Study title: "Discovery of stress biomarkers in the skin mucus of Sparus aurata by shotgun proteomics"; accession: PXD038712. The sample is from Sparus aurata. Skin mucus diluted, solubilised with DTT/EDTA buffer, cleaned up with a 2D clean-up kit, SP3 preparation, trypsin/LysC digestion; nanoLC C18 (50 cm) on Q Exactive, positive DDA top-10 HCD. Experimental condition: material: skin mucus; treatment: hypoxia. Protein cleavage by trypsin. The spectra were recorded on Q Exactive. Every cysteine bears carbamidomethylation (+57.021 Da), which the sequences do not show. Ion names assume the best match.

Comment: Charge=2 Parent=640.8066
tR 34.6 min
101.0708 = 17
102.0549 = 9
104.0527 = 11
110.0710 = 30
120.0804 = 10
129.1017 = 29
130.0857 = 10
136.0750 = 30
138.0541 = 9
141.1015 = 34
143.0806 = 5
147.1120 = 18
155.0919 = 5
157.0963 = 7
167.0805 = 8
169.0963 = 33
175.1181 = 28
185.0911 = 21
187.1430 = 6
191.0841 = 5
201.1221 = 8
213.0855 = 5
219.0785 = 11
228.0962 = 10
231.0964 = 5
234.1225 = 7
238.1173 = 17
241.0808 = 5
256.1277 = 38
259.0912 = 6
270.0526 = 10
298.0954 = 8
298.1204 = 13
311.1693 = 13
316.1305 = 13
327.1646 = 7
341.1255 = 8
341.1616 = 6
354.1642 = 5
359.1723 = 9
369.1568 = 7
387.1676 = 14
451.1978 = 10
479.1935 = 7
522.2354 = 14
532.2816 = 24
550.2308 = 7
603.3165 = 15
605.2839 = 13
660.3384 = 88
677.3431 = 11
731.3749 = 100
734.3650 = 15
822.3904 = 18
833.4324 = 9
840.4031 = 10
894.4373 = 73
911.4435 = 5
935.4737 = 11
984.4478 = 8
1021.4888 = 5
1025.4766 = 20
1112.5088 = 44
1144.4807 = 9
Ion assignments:
y1 +R 175.1181
y6 532.2816
y7 +A 603.3165
y8 +G 660.3384
y9 +A 731.3749
y10 +Y 894.4373
y11 +M 1025.4766
y12 +S 1112.5088
y13(2+) +P 605.2839
b2 +AP 169.0963
b3 +S 256.1277
b4 +M 387.1676
b5 +Y 550.2308
b3-18 238.1173
b4-18 369.1568
a2 141.1015
a4 359.1723
a5 522.2354
internal GV-28 129.1017
internal GV 157.0963
internal PS-18 167.0805
internal PS 185.0911
internal SM-28 191.0841
internal SM 219.0785
internal PSM-18 298.1204
internal PSM 316.1305
internal PSMY 479.1935
M immonium 104.0527
Y immonium 136.0750
Assignment: APSMYAGAGGSGVR (prob. 99%)
Chemical formula: C53H85N17O18S
Monoisotopic mass: 1279.5979 Da
Error: +0.6 ppm
Explained intensity: 69%
Backbone bonds with an ion: 9 of 13
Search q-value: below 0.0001
Source protein: Keratin, type I cytoskeletal 13-like (LOC115575999, A0A671WD04)
Neutral mass: 1279.599 Da
Residues whose order the peaks leave open: G9-V13